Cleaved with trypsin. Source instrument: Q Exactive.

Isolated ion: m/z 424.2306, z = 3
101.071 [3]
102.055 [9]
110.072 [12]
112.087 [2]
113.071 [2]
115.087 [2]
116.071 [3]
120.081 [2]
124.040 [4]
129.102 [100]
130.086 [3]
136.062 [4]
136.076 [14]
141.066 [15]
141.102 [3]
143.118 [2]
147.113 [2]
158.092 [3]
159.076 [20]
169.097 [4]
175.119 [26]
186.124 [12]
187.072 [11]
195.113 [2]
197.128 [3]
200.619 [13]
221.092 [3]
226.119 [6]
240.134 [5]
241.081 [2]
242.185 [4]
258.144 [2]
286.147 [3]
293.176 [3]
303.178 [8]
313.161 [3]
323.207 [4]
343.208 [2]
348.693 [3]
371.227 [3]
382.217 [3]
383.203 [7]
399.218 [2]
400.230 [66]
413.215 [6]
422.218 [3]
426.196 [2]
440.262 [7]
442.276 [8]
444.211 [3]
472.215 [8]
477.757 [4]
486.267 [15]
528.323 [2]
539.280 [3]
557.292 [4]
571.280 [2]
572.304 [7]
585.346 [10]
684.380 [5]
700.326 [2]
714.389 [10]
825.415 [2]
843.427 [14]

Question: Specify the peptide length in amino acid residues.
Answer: Residue count: 11.

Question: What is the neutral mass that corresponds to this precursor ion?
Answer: 1269.670 Da, from (m/z − 1.00728) × 3.

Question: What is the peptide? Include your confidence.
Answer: GEIKEEGKPQR (confidence 99%)

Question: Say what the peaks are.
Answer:
101.07 → Imm-Q
102.06 → Imm-E
112.09 → Imm-R-NH3
158.09 → y1-NH3+
159.08 → a2+
175.12 → y1+
186.12 → GK internal
187.07 → b2+
200.62 → y3++
226.12 → PQ internal
240.13 → KE-H2O internal
242.19 → IK internal
258.14 → KE internal
286.15 → y2-NH3+
293.18 → y5++
303.18 → y2+
348.69 → y6-H2O++
371.23 → EIK internal
382.22 → y3-H2O+
383.20 → y3-NH3+
400.23 → y3+
413.22 → y7-H2O++
422.22 → y7++
444.21 → KEEG internal
477.76 → y8-NH3++
486.27 → y8++
528.32 → y4+
539.28 → b5-H2O+
557.29 → b5+
585.35 → y5+
714.39 → y6+
825.42 → y7-H2O+
843.43 → y7+

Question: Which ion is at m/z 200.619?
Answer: The ion at m/z 200.619 is y3++, corresponding to the last 3 residues (PQR), charge 2+.

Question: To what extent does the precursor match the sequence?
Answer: Theory gives m/z 424.2298; the error is then +1.8 ppm.

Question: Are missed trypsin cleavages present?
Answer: missed=1; after K4.